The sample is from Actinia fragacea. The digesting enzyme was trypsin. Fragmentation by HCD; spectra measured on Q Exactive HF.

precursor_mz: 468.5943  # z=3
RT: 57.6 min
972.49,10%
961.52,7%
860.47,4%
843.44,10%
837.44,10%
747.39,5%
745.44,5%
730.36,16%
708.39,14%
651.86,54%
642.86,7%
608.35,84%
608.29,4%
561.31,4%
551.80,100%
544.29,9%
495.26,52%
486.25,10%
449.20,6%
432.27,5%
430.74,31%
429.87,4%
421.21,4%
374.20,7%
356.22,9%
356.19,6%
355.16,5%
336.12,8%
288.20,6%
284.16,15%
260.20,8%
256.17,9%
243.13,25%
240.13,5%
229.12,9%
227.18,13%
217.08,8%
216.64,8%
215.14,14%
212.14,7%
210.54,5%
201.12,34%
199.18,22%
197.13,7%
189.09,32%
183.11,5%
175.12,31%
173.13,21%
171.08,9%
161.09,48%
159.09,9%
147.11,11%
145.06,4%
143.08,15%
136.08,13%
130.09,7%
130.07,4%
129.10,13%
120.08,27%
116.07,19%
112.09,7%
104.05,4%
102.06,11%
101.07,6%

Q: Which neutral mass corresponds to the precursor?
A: M = (m/z − 1.00728) × 3 = 1402.761 Da.

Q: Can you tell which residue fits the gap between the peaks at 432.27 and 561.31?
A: Peak-to-peak difference 129.04; matches glutamate (E), residue mass 129.04.

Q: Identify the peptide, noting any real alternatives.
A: TSLLELWETRR (99%)

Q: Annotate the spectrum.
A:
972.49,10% n/a
961.52,7% n/a
860.47,4% y6
843.44,10% n/a
837.44,10% n/a
747.39,5% y5
745.44,5% n/a
730.36,16% y5-NH3
708.39,14% n/a
651.86,54% y10(2+)
642.86,7% y10-H2O(2+)
608.35,84% y9(2+)
608.29,4% n/a
561.31,4% y4
551.80,100% y8(2+)
544.29,9% y4-NH3
495.26,52% y7(2+)
486.25,10% y7-H2O(2+)
449.20,6% n/a
432.27,5% y3
430.74,31% y6(2+)
429.87,4% n/a
421.21,4% n/a
374.20,7% y5(2+)
356.22,9% internal LLE
356.19,6% n/a
355.16,5% n/a
336.12,8% n/a
288.20,6% n/a
284.16,15% b3-H2O
260.20,8% n/a
256.17,9% n/a
243.13,25% internal LE
240.13,5% n/a
229.12,9% n/a
227.18,13% internal LL
217.08,8% n/a
216.64,8% y3(2+)
215.14,14% internal LE-CO
212.14,7% n/a
210.54,5% n/a
201.12,34% internal SL
199.18,22% internal LL-CO
197.13,7% n/a
189.09,32% b2
183.11,5% internal SL-H2O
175.12,31% y1
173.13,21% internal SL-CO
171.08,9% b2-H2O
161.09,48% a2
159.09,9% imm W
147.11,11% n/a
145.06,4% n/a
143.08,15% n/a
136.08,13% n/a
130.09,7% n/a
130.07,4% n/a
129.10,13% n/a
120.08,27% n/a
116.07,19% n/a
112.09,7% imm R-NH3
104.05,4% n/a
102.06,11% imm E
101.07,6% n/a

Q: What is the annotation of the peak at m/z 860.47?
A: It is y6 at m/z 860.47: the last 6 residues (LWETRR), charge 1+.

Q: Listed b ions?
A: b2.

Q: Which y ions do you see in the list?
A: y1, y3, y4, y5, y6, y7, y8, y9 and y10.

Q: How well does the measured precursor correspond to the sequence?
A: Calculated m/z: 468.5929; error: +3.0 ppm.